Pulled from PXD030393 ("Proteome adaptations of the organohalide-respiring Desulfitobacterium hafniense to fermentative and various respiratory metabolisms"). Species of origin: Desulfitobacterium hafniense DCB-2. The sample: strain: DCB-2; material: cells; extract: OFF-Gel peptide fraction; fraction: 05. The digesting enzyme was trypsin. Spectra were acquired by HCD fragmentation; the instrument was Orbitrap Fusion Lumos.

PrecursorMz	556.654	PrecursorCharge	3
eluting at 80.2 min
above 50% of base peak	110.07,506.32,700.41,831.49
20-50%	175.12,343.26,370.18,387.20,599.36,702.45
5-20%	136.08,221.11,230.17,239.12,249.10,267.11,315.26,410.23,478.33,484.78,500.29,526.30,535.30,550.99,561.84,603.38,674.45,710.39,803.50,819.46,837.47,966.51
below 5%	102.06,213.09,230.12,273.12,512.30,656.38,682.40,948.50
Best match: [TMT6plex]-LYPVEHTVIPDR [very high, 99%]
Mods: a TMT 6/10/11-plex tag on the N-terminus
Elemental formula: C74[13C]4H123N18[15N]O21
Theoretical neutral mass: 1666.9245 Da
Bonds covered: 10 of 11
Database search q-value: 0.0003
Source protein: UDP-N-acetylglucosamine 1-carboxyvinyltransferase (murA, B8FT54)
Protein positions: 223-234
Observed mass: 1666.940 Da
Order taken from the database: P10-D11
Identified fragments:
imm. E 102.06
imm. H 110.07
imm. Y 136.08
y1 175.12
int(PD) 213.09
int(HT-H2O) 221.11
tag ion 230.17
int(HT) 239.12
int(EH-H2O) 249.10
int(EH) 267.11
y2-NH3 273.12
a1 315.26
b1 343.26
y3-NH3 370.18
y3 387.20
y7-H2O(2+) 410.23
a2 478.33
b6(2+) 484.78
y4 500.29
b2 506.32
b7-H2O(2+) 526.30
b7(2+) 535.30
y5 599.36
b3 603.38
a4 674.45
y6-H2O 682.40
y6 700.41
b4 702.45
a5 803.50
y7-H2O 819.46
b5 831.49
y7 837.47
y8-H2O 948.50
y8 966.51